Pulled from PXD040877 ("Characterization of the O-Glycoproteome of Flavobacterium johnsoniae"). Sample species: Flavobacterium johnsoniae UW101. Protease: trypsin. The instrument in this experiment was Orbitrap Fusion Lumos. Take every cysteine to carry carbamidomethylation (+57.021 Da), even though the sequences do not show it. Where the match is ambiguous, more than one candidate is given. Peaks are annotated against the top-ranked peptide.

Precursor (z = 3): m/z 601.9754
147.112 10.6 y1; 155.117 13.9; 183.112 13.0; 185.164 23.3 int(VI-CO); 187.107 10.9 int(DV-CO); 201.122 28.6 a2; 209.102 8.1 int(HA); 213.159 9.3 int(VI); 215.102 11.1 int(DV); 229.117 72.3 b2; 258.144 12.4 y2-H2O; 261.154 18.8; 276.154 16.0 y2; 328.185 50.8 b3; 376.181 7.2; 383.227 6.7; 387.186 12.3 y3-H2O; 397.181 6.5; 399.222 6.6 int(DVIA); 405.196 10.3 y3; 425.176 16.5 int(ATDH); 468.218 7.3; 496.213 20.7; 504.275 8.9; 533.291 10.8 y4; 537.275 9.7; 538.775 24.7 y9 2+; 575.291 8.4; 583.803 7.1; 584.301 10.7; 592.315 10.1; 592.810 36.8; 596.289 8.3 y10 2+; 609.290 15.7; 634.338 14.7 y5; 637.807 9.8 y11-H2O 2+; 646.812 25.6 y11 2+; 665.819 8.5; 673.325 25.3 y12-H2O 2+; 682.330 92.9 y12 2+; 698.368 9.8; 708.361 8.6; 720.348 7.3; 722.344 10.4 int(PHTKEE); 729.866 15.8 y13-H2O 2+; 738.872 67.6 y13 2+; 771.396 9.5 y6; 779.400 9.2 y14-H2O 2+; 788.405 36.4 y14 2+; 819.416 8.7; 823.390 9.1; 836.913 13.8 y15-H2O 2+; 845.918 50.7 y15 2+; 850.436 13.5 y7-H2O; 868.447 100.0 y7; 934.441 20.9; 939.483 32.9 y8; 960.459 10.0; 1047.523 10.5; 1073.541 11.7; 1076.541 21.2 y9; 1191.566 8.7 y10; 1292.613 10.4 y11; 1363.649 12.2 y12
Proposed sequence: IDVIATDHAPHTKEEK (high, 99%)
Modifications: none; Formula: C78H126N22O27; Precursor mass error: -6.6 ppm; Backbone bonds with an ion: 15 of 15; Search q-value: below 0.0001; Protein match: Dihydroorotase, multifunctional complex type (Fjoh_0553, A5FMI4); Location: 305-320; Protein's organism: Flavobacterium johnsoniae; Order not shown by the fragments: none